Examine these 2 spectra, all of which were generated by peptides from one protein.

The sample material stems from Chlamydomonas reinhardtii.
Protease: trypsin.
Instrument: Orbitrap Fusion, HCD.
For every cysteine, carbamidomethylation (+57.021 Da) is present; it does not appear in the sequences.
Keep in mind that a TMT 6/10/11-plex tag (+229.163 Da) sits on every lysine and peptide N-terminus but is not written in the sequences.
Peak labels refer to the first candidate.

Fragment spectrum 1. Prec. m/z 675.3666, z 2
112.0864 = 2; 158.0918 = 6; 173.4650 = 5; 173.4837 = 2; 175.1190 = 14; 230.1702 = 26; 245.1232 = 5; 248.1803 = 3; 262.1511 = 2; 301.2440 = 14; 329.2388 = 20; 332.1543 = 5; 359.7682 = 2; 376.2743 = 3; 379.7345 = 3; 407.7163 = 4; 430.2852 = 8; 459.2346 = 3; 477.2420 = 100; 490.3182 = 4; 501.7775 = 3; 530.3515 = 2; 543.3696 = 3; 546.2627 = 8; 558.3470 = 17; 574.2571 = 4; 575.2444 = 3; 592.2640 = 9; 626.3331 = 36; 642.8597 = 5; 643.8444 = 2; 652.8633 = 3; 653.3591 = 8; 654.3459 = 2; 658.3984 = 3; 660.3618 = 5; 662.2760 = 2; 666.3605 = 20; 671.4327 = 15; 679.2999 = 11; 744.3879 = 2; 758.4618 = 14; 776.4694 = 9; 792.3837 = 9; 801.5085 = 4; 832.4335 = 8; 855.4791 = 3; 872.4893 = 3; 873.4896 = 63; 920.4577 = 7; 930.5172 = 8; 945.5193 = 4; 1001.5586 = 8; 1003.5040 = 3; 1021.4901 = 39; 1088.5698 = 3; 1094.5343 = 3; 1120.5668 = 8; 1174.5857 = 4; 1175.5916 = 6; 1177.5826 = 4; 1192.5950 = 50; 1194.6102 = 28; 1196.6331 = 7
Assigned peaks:
| m/z | ion |
|---|---|
| 175.1190 | y1 |
| 262.1511 | y2 |
| 477.2420 | y5 |
| 592.2640 | y6 |
| 679.2999 | y7 |
| 792.3837 | y8 |
| 920.4577 | y9 |
| 1021.4901 | y10 |
| 329.2388 | b1 |
| 430.2852 | b2 |
| 558.3470 | b3 |
| 671.4327 | b4 |
| 758.4618 | b5 |
| 873.4896 | b6 |
| 930.5172 | b7 |
| 1001.5586 | b8 |
| 1088.5698 | b9 |
| 158.0918 | y1-NH3 |
| 245.1232 | y2-NH3 |
| 332.1543 | y3-NH3 |
| 459.2346 | y5-H2O |
| 574.2571 | y6-H2O |
| 575.2444 | y6-NH3 |
| 662.2760 | y7-NH3 |
| 855.4791 | b6-H2O |
| 301.2440 | a1 |
| 530.3515 | a3 |
| 666.3605 | precursor-H2O++ |
| 112.0864 | imm. R-NH3 |
| 230.1702 | intact tag |
Hits: {"VTQLSN(+0.98)GASSR": "firm, 99%"}

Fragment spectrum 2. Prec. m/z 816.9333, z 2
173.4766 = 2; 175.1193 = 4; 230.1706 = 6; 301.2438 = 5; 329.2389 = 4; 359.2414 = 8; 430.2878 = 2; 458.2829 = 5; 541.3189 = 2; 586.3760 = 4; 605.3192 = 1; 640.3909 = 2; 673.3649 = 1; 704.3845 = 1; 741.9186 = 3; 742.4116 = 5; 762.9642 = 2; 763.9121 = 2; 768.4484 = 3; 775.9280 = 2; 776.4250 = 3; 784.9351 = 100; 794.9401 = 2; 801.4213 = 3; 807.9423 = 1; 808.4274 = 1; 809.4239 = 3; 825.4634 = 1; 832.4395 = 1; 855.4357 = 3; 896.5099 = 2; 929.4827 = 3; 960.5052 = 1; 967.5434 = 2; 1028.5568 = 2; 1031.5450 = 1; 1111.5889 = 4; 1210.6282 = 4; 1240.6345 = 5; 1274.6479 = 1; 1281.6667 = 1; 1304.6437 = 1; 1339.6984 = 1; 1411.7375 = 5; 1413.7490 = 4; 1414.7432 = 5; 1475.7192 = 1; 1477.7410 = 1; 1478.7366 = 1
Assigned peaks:
| m/z | ion |
|---|---|
| 175.1193 | y1 |
| 359.2414 | y3 |
| 673.3649 | y6 |
| 801.4213 | y8 |
| 929.4827 | y9 |
| 1028.5568 | y10 |
| 1304.6437 | y12 |
| 329.2389 | b1 |
| 458.2829 | b2 |
| 605.3192 | b3 |
| 704.3845 | b4 |
| 832.4395 | b5 |
| 960.5052 | b7 |
| 1031.5450 | b8 |
| 1274.6479 | b10 |
| 1111.5889 | y11-CH4SO |
| 1240.6345 | y12-CH4SO |
| 541.3189 | b3-CH4SO |
| 640.3909 | b4-CH4SO |
| 768.4484 | b5-CH4SO |
| 896.5099 | b7-CH4SO |
| 967.5434 | b8-CH4SO |
| 1210.6282 | b10-CH4SO |
| 1281.6667 | b11-CH4SO |
| 301.2438 | a1 |
| 430.2878 | a2 |
| 784.9351 | precursor-CH4SO++ |
| 807.9423 | precursor-H2O++ |
| 808.4274 | precursor-NH3++ |
| 230.1706 | intact tag |
Hits: {"VEM(+15.99)VQGAAQDALR": "firm, 99%"}

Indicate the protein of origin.
Pherophorin domain-containing protein (CHLRE_16g654600v5, A0A2K3CT33).